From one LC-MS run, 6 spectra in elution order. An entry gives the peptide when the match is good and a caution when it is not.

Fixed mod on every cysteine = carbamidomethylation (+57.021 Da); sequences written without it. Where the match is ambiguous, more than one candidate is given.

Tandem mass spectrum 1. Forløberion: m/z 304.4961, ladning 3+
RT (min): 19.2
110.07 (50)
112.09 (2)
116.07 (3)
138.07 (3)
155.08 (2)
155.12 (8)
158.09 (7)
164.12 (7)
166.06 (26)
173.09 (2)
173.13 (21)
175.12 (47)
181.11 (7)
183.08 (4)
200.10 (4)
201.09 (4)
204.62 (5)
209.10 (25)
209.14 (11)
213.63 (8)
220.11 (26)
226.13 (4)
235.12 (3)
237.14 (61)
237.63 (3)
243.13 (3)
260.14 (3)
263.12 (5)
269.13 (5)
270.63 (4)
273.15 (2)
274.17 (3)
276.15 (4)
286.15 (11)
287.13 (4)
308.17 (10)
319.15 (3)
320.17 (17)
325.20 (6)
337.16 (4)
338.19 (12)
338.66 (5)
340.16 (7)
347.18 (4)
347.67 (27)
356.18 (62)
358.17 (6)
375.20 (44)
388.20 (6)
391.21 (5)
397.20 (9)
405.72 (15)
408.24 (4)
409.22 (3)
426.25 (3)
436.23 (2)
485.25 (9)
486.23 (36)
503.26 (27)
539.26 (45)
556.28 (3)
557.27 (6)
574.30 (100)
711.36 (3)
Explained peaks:
y1 +R: 175.12
y3 +AE: 375.20
y4 +Q: 503.26
y5 +A: 574.30
y6 +H: 711.36
y6++: 356.18
y7++ +V: 405.72
b3 +TVH: 338.19
b4 +A: 409.22
y1-NH3: 158.09
y2-H2O: 286.15
y2-NH3: 287.13
y3-NH3: 358.17
y4-H2O: 485.25
y4-NH3: 486.23
y4-H2O++: 243.13
y5-H2O: 556.28
y5-NH3: 557.27
y6-H2O++: 347.18
y6-NH3++: 347.67
y7-NH3++: 397.20
b3-H2O: 320.17
b4-H2O: 391.21
b5-H2O++: 260.14
a2: 173.13
AE-CO internal: 173.09
HA-CO internal: 181.11
AE-H2O internal: 183.08
AQ internal: 200.10
AE internal: 201.09
HA internal: 209.10
VH-CO internal: 209.14
VH internal: 237.14
VHA internal: 308.17
HAQ internal: 337.16
VHAQ internal: 436.23
imm H: 110.07
imm R-NH3: 112.09
Sequence: TVHAQAER (confidence 0.99)
Molecular formula: C37H62N14O13 | Bond coverage: 6 of 7

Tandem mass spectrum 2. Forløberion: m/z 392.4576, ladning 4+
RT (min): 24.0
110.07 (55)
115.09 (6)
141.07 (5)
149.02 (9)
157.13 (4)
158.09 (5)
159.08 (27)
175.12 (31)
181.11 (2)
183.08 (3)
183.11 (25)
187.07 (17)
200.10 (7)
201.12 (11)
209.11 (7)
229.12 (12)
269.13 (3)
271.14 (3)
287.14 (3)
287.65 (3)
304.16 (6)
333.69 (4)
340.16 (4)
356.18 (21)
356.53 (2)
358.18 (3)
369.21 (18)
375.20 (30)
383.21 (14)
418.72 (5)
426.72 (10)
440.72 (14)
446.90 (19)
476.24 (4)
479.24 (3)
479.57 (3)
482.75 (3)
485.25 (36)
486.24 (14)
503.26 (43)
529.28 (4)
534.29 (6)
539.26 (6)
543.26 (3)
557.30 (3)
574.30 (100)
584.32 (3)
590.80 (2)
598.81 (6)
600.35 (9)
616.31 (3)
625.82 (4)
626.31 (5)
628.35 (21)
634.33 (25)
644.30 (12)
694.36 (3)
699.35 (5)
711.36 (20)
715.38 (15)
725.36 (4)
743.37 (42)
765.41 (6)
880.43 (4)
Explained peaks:
y1 +R: 175.12
y2 +E: 304.16
y3 +A: 375.20
y4 +Q: 503.26
y5 +A: 574.30
y5++: 287.65
y6 +H: 711.36
y6++: 356.18
y9++ +RTV: 534.29
y9+++: 356.53
y10++ +E: 598.81
y11++ +A: 634.33
y12+++ +A: 446.90
y13+++ +D: 485.25
b2 +LD: 229.12
y1-NH3: 158.09
y2-NH3: 287.14
y3-NH3: 358.18
y4-NH3: 486.24
y11-NH3++: 625.82
a2: 201.12
DA-CO internal: 159.08
HA-CO internal: 181.11
DA internal: 187.07
AQ internal: 200.10
HA internal: 209.11
AQA internal: 271.14
imm H: 110.07
Sequence: LDAAERTVHAQAER (confidence 0.99)
Molecular formula: C64H107N23O23 | Bond coverage: 11 of 13

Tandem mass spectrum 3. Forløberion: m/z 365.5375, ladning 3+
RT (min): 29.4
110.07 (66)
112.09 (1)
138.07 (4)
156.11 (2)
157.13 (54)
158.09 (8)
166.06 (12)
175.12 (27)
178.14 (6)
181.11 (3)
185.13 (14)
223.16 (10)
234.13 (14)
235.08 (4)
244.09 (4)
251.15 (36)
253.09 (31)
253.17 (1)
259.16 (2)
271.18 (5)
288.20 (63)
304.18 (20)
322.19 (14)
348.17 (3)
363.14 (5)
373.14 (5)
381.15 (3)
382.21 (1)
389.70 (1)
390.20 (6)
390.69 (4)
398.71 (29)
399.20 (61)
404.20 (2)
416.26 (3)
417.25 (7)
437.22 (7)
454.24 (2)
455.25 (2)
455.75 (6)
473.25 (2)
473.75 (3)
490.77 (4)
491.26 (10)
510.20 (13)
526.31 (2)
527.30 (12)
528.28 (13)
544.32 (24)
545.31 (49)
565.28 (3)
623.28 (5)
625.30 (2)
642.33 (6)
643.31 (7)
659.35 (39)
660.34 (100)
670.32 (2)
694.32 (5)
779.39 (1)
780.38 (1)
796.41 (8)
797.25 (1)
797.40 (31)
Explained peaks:
y1 +R: 175.12
y2 +L: 288.20
y3 +Q(deam): 417.25
y4 +Q: 545.31
y5 +D: 660.34
y6 +H: 797.40
y6++: 399.20
y7++ +L: 455.75
y8++ +A: 491.26
b2 +LA: 185.13
y1-NH3: 158.09
y2-NH3: 271.18
y4-H2O: 527.30
y4-NH3: 528.28
y5-H2O: 642.33
y5-NH3: 643.31
y6-H2O: 779.39
y6-H2O++: 390.20
y6-NH3++: 390.69
a2: 157.13
LH-CO internal: 223.16
DQ internal: 244.09
LH internal: 251.15
HD internal: 253.09
ALH internal: 322.19
DQQ(deam) internal: 373.14
HDQ internal: 381.15
ALHD internal: 437.22
HDQQ(deam) internal: 510.20
imm H: 110.07
imm R-NH3: 112.09
Sequence: LALHDQQ(deam)LR (confidence 0.90) / LALHDQ(deam)QLR (confidence 0.10)
Same sequence; the site is what is uncertain.
Molecular formula: C47H79N15O15 | Bond coverage: 8 of 8

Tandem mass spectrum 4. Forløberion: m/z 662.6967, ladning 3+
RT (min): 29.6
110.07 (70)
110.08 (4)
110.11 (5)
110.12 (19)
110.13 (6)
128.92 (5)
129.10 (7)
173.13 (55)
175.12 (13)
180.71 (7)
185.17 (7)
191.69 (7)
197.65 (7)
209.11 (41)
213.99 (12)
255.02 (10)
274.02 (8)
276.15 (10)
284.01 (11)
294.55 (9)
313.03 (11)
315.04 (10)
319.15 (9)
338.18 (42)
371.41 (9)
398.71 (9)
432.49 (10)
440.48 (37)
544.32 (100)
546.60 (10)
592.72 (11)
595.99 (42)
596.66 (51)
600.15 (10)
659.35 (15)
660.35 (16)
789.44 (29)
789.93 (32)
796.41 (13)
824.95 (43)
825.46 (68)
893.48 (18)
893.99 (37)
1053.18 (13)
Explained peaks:
y1 +R: 175.12
y4 +QQL: 544.32
y5 +D: 659.35
y6 +H: 796.41
y6++: 398.71
y13++: 789.44
y14++ +A: 824.95
y15++ +H: 893.48
y15+++: 595.99
b3 +TVH: 338.18
a2: 173.13
HA internal: 209.11
imm H: 110.07
y14++ isotope: 825.46
y15++ isotope: 893.99
Sequence: TVHAQAERLALHDQQLR (confidence 0.90)
Molecular formula: C84H140N30O26 | Bond coverage: 7 of 16

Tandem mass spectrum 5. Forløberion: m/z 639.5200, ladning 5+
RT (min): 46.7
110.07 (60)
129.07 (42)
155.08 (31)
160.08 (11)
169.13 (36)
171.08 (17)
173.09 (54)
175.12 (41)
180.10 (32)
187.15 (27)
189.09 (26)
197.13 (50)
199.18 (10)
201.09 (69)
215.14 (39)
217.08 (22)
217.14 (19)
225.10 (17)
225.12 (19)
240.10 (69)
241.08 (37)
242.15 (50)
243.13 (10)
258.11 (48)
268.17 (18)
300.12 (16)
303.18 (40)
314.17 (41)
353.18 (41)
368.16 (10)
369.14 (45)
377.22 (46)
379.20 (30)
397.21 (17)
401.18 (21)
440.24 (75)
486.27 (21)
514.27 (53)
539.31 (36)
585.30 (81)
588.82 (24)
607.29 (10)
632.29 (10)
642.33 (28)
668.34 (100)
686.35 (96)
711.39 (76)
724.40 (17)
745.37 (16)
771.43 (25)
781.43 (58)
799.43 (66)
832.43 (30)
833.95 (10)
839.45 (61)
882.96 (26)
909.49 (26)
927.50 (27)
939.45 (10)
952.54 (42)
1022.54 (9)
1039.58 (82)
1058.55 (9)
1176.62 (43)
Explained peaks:
y1 +R: 175.12
y2 +Q: 303.18
y3 +H: 440.24
y4 +V: 539.31
y6 +AT: 711.39
y7 +Q: 839.45
y8 +L: 952.54
y9 +S: 1039.58
y10 +H: 1176.62
y10++: 588.82
y13++ +ATV: 724.40
y15++ +SE: 832.43
y16++ +T: 882.96
b3 +DRE: 401.18
b4 +I: 514.27
b5 +A: 585.30
b6 +T: 686.35
b7 +L: 799.43
b8 +Q: 927.50
y9-NH3: 1022.54
b6-H2O: 668.34
b7-H2O: 781.43
b8-H2O: 909.49
a4: 486.27
AT-H2O internal: 155.08
TS-H2O internal: 171.08
AT internal: 173.09
TL-CO internal: 187.15
TS internal: 189.09
TL-H2O internal: 197.13
EA internal: 201.09
TL internal: 215.14
SE internal: 217.08
HS internal: 225.10
EI-H2O internal: 225.12
QE-H2O internal: 240.10
LQ internal: 242.15
EI internal: 243.13
QE internal: 258.11
EIA internal: 314.17
imm H: 110.07
Sequence: DREIATLQEQLMTSEATVHSLQATVHQR isolated at M+1 (confidence 0.60) / DREIATLQEQ(deam)LMTSEATVHSLQATVHQR (confidence 0.30)
Deamidation and a 13C precursor both add about 1 Da.

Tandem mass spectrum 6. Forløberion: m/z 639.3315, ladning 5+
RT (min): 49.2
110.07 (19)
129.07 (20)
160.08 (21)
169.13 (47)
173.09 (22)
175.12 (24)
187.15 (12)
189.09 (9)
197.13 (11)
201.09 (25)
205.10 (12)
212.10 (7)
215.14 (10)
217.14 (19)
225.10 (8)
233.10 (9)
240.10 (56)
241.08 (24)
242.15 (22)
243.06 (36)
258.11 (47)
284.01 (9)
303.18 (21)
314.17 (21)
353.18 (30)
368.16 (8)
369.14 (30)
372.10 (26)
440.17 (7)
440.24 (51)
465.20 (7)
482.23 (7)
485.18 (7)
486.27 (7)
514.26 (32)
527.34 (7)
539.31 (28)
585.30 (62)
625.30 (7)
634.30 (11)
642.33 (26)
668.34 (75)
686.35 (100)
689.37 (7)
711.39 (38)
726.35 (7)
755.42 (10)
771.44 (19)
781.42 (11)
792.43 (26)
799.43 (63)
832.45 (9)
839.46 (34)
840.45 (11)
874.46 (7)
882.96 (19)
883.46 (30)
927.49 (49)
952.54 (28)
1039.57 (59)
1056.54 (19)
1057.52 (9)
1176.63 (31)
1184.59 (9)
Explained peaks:
y1 +R: 175.12
y2 +Q: 303.18
y3 +H: 440.24
y4 +V: 539.31
y6 +AT: 711.39
y8 +LQ: 952.54
y9 +S: 1039.57
y10 +H: 1176.63
y16++: 882.96
b4: 514.26
b5 +A: 585.30
b6 +T: 686.35
b7 +L: 799.43
b8 +Q: 927.49
b9 +E: 1056.54
b10 +Q: 1184.59
b6-H2O: 668.34
b7-H2O: 781.42
a4: 486.27
a7: 771.44
AT internal: 173.09
TL-CO internal: 187.15
TS internal: 189.09
TL-H2O internal: 197.13
EA internal: 201.09
MT-CO internal: 205.10
TL internal: 215.14
HS internal: 225.10
MT internal: 233.10
QE-H2O internal: 240.10
LQ internal: 242.15
QE internal: 258.11
EIA internal: 314.17
imm H: 110.07
y16++ isotope: 883.46
Sequence: DREIATLQEQLMTSEATVHSLQATVHQR (confidence 0.99)
Molecular formula: C133H222N42O47S | Bond coverage: 16 of 27

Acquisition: Origin (species): Homo sapiens. Peptides were generated by digestion with trypsin. Frag. method: HCD.